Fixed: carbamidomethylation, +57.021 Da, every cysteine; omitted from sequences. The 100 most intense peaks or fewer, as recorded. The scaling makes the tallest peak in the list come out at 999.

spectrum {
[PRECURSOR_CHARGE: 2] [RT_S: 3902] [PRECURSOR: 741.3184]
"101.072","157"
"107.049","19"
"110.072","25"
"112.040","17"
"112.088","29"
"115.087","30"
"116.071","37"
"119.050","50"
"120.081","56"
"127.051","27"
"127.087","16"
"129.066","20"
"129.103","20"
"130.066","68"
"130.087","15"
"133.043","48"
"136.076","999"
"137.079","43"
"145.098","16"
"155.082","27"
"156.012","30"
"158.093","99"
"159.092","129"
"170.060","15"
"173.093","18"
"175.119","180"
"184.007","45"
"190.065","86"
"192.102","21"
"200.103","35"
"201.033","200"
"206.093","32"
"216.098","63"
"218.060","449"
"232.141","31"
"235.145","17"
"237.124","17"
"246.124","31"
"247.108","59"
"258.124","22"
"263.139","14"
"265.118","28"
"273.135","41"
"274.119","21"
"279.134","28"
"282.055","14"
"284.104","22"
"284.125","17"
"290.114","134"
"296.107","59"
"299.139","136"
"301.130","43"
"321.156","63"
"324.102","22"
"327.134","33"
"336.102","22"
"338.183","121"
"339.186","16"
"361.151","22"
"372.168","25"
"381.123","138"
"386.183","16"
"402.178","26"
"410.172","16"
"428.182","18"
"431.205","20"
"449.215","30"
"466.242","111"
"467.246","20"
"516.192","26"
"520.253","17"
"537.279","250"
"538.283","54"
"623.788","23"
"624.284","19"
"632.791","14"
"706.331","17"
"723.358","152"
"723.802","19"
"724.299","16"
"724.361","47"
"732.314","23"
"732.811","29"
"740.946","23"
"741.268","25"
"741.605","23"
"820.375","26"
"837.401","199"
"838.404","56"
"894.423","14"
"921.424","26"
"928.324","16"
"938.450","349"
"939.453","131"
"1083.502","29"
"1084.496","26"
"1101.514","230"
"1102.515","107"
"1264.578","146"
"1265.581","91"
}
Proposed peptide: GCYYTNWAQYR
P(correct): 99%
Mods: only the fixed ones
Formula: C67H88N18O19S
Matched intensity: 80%
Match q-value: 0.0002
Residues the ladder does not order: G1-C2
Assignments: 101.072 = imm Q | 112.088 = imm R-NH3 | 133.043 = imm C(cam) | 136.076 = imm Y | 137.079 = imm Y M+1 | 158.093 = y1-NH3 | 159.092 = imm W | 175.119 = y1 | 190.065 = a2 | 200.103 = int. AQ | 216.098 = int. TN | 218.060 = b2 | 237.124 = int. YT-CO | 247.108 = int. YT-H2O | 258.124 = int. WA | 265.118 = int. YT | 273.135 = int. NW-CO | 296.107 = int. CY-CO | 299.139 = int. YY-CO | 301.130 = int. NW | 321.156 = y2-NH3 | 324.102 = int. CY | 327.134 = int. YY | 338.183 = y2 | 339.186 = y2 M+1 | 372.168 = int. NWA | 381.123 = b3 | 386.183 = int. WAQ | 402.178 = int. TNW | 410.172 = int. YYT-H2O | 428.182 = int. YYT | 449.215 = y3-NH3 | 466.242 = y3 | 467.246 = y3 M+1 | 520.253 = y4-NH3 | 537.279 = y4 | 538.283 = y4 M+1 | 623.788 = y9-H2O++ | 624.284 = y9-H2O++ M+1 | 632.791 = y9++ | 706.331 = y5-NH3 | 723.358 = y5 | 724.361 = y5 M+1 | 732.314 = p-H2O++ | 732.811 = p-NH3++ | 820.375 = y6-NH3 | 837.401 = y6 | 838.404 = y6 M+1 | 921.424 = y7-NH3 | 928.324 = b7-NH3 | 938.450 = y7 | 939.453 = y7 M+1 | 1083.502 = y8-H2O | 1084.496 = y8-H2O M+1 | 1101.514 = y8 | 1102.515 = y8 M+1 | 1264.578 = y9 | 1265.581 = y9 M+1

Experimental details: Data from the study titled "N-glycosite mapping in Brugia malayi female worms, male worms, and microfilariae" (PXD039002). Derived from Brugia malayi. Recorded for this sample: material: microfilariae; time: microfilariae; treatment: PNGase F deglycosylation in 18O water; extract: total tryptic peptides (no enrichment). Digested with trypsin. Instrument: Q Exactive; fragmentation: HCD.